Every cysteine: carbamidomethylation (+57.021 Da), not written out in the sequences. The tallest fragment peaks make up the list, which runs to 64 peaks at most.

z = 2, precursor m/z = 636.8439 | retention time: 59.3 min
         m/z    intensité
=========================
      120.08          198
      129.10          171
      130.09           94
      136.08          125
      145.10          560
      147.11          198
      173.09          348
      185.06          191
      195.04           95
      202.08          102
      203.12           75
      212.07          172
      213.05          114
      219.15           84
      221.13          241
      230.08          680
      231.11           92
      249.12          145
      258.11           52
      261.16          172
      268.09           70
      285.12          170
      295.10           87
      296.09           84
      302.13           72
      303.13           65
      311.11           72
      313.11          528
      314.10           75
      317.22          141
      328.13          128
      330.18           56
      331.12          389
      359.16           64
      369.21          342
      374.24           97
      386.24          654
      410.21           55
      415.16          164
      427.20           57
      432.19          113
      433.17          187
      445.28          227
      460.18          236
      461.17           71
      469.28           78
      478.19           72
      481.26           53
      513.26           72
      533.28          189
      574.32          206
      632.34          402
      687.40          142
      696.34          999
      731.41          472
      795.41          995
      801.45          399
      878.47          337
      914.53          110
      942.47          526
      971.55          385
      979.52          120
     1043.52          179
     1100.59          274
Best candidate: TAEGLNLEALNK
Assignment confidence: 99%
Competing matches: none found
Modifications: none
Error: +0.9 ppm
Matched intensity: 25%
Bonds covered: 10 of 11
Source protein: Serotonin N-acetyltransferase 2 (KIW84_022726, A0A9D5B5N8)
Taxon: Pisum sativum
Order not fixed by the main ion series: T1-A2
Assigned peaks: y1 at 147.11; y2 at 261.16; y3 at 374.24; y4 at 445.28; y5 at 574.32; y6 at 687.40; y7 at 801.45; y8 at 914.53; y9 at 971.55; y10 at 1100.59; b2 at 173.09; b3 at 302.13; b4 at 359.16; y1-H2O at 129.10; y1-NH3 at 130.09; a2 at 145.10; AEG internal at 258.11

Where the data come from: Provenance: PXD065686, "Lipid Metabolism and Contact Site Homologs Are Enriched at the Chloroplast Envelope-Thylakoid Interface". Species sampled: Lathyrus oleraceus. Pea chloroplasts were lysed, and membranes were separated on discontinuous then continuous sucrose gradients. Fractions were TCA-precipitated, gel-loaded and digested in-gel with trypsin. Peptides were run by nano-LC-MS/MS on a CSH C18 column with an Orbitrap Eclipse and searched with Mascot. Conditions of this sample: material: chloroplast membrane fraction; extract: sucrose gradient membrane fraction, in-gel tryptic digest. Peptides were generated by digestion with trypsin. For these measurements the instrument was Orbitrap Eclipse.